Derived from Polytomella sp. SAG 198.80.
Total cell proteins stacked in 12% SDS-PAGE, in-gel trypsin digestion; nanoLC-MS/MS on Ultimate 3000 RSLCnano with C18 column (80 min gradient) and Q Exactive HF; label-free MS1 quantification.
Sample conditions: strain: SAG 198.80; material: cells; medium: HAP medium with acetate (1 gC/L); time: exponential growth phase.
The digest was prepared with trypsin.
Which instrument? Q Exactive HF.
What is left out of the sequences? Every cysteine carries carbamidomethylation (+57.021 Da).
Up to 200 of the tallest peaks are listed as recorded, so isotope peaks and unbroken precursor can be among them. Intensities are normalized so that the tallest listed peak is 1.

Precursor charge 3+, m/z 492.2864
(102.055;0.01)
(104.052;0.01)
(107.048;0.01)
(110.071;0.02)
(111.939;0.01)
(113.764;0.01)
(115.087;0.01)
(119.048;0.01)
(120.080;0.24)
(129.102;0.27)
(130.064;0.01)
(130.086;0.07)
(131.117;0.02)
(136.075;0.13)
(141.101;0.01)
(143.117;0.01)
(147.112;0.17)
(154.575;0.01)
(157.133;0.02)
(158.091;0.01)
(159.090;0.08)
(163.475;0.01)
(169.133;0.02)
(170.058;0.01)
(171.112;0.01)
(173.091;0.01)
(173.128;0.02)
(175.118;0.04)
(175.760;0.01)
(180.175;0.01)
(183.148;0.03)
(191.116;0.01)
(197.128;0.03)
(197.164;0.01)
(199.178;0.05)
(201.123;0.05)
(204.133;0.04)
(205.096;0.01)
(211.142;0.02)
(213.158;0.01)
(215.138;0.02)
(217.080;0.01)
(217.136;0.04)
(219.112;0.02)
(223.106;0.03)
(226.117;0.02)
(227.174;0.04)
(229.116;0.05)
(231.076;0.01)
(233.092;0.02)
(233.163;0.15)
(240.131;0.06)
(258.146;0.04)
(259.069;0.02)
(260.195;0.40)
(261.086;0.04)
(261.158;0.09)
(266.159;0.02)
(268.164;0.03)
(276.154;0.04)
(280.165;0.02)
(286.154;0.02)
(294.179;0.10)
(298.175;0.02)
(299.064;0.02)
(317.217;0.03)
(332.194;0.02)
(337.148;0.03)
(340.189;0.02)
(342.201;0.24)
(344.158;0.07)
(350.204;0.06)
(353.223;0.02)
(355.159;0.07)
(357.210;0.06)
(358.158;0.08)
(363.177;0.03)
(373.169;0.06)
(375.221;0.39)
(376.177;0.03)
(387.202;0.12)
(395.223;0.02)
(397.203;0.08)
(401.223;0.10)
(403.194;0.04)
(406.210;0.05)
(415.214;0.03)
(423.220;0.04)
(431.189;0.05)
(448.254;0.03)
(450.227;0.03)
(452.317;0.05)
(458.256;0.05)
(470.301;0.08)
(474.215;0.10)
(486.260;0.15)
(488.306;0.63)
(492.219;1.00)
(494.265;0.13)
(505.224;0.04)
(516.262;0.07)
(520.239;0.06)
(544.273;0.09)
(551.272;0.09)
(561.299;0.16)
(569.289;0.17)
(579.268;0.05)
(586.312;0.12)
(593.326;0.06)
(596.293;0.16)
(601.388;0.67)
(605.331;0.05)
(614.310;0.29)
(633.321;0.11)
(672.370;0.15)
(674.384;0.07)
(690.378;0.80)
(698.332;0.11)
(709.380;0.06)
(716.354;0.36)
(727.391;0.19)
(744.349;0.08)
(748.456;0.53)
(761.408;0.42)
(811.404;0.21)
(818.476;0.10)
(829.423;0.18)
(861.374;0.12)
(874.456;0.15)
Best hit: IQKDELFILDLK
Assignment confidence: very high, 99%
Close rivals: none in contention
Formula: C69H115N15O20; Calculated monoisotopic mass: 1473.8443 Da; Mass error: -4.7 ppm; Intensity explained: 38%; Bonds covered: 7 of 11; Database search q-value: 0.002; Protein: Probable methylthioribulose-1-phosphate dehydratase (PPAR00522_LOCUS7023, A0A7S0YHE9); Position in protein: 52-63; Order not fixed by the main ion series: I1-E5
Peak identities:
- y(1), 147.112
- y(2), 260.195
- y(3), 375.221
- y(4), 488.306
- y(5), 601.388
- y(6), 748.456
- b(5), 614.310
- b(6), 727.391
- b(7), 874.456
- y(1)-H2O, 129.102
- y(1)-NH3, 130.086
- y(3)-H2O, 357.210
- b(6)-H2O, 709.380
- a(5), 586.312
- internal-ILD, 342.201
- internal-KDE-H2O, 355.159
- internal-DEL, 358.158
- internal-KDE, 373.169
- internal-DELF, 505.224
- immonium E, 102.055
- immonium F, 120.080